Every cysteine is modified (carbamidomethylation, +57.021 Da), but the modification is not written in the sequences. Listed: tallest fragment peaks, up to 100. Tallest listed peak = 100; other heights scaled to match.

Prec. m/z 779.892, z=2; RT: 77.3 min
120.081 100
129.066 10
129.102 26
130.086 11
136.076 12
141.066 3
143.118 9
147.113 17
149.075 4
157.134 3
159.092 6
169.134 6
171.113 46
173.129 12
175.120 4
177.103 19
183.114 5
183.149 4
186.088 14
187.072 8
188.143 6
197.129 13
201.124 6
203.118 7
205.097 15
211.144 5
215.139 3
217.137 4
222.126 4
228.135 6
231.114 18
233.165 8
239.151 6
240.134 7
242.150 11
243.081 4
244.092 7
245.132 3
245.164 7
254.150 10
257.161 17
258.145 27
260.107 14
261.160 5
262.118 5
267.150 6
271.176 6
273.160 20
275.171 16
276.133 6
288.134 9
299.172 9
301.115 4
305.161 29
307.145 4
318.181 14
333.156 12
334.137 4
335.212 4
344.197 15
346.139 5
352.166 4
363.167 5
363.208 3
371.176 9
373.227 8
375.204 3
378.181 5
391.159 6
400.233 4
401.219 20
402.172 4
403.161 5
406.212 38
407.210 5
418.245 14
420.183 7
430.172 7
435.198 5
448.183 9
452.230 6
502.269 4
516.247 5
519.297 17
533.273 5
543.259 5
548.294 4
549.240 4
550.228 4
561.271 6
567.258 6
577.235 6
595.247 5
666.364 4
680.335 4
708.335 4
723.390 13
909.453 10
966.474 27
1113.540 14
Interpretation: LGAGFFGGEGFIMQK
Assignment confidence: secure
Matched intensity: 49%
Bonds covered: 12 of 14
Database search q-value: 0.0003
From protein: TIGR00266 family protein (TDE_0845, Q73PF4)
Protein positions: 117-131
Species: Treponema denticola
Fragment matches: 120.081 imm. F, 171.113 b2, 406.212 y3, 258.145 y2-NH3, 966.474 y9, 129.102 y1-H2O, 257.161 y2-H2O, 519.297 y4, 147.113 y1, 275.171 y2, 1113.540 y10, 318.181 GFI internal, 186.088 GAG internal, 723.390 y6, 333.156 GAGF internal, 130.086 y1-NH3, 242.150 b3, 909.453 y8, 299.172 b4, 143.118 a2, 244.092 GGE internal, 391.159 FGGE internal, 276.133 AGF internal, 271.176 a4, 262.118 FGG internal, 334.137 EGF internal, 301.115 GGEG internal, 502.269 y4-NH3, 666.364 y5, 352.166 GFF internal

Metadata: The analysed material came from Treponema denticola ATCC 35405. Experimental condition: strain: ATCC 35405. Proteins were proteolysed with trypsin. MS/MS on Q Exactive, fragmentation by HCD.